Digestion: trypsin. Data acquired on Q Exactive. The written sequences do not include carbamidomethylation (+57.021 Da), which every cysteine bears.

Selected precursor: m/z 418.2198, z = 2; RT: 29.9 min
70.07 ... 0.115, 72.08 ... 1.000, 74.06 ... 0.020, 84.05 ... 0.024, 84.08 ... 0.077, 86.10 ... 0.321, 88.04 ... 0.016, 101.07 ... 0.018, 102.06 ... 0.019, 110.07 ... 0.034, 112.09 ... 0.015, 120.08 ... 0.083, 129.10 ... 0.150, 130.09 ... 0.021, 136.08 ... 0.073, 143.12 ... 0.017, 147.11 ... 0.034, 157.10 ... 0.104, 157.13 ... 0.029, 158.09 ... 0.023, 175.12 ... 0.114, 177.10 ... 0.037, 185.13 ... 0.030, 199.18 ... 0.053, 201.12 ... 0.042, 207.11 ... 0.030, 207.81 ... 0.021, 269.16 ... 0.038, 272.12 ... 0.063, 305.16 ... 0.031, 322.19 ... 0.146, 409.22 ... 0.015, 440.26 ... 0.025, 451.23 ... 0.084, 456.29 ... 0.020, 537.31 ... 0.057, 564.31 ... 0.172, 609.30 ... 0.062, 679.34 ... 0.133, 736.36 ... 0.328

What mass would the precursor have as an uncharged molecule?
Subtract 1.00728 from the m/z and multiply the result by 2: 834.425 Da.

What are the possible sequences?
1. VGDIEFR, secure

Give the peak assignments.
72.08 = imm(V); 84.05 = imm(E-H2O); 86.10 = imm(L/I); 88.04 = imm(D); 102.06 = imm(E); 112.09 = imm(R-NH3); 120.08 = imm(F); 129.10 = a2; 157.10 = b2; 158.09 = y1-NH3; 175.12 = y1; 272.12 = b3; 305.16 = y2-NH3; 322.19 = y2; 451.23 = y3; 564.31 = y4; 679.34 = y5; 736.36 = y6

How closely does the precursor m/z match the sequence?
theoretical_mz=418.2191; error=+1.8 ppm.

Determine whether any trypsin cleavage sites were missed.
None were missed.

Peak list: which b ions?
b2 and b3.